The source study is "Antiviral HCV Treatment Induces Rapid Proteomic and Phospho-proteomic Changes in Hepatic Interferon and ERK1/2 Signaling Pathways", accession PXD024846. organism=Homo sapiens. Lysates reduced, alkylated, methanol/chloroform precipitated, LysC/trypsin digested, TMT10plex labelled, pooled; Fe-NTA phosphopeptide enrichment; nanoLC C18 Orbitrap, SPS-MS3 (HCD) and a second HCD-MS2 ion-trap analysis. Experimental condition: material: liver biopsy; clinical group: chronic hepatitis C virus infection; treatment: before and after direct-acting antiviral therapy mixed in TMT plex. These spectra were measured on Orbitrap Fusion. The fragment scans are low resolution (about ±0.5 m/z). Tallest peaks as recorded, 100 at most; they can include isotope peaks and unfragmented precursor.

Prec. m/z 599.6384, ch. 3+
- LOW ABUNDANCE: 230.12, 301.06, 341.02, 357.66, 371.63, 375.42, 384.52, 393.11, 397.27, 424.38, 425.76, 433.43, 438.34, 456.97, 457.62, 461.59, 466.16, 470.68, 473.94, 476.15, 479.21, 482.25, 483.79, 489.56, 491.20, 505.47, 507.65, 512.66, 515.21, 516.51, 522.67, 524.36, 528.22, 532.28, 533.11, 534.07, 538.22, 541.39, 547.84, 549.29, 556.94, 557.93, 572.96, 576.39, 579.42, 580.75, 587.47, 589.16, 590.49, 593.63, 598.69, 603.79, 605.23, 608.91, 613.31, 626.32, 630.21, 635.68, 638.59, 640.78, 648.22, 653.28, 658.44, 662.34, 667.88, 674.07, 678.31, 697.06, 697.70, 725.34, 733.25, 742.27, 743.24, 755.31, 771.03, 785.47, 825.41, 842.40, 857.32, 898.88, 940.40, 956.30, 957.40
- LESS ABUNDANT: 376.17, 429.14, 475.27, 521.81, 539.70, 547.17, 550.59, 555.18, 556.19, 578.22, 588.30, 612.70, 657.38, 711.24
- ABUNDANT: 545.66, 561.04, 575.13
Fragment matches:
376.17	y1
475.27	y2
588.30	y3
755.31	y4
470.68	y6++
742.27	b4
857.32	b5
429.14	b5++
521.81	b7++
711.24	b10++
657.38	y4-H3PO4
785.47	y5-H3PO4
842.40	y6-H3PO4
556.19	b8-H3PO4++
612.70	b9-H3PO4++ or y9-H3PO4++
589.16	y3 13C
658.44	y4-H3PO4 13C
743.24	b4 13C
Possible sequences:
* [TMT6plex]-VM[Oxidation]EHDGQS[Phospho]LVK[TMT6plex] - very strong, 99%
Chemical formula: C68[13C]8H128N17[15N]2O26PS | Theoretical neutral mass: 1795.8945 Da | Bonds covered: 6 of 10 | Protein: Protein ITPRID2 (ITPRID2, P28290) | Residues: 787-797 | Taxon: Homo sapiens | Precursor neutral mass: 1795.893 Da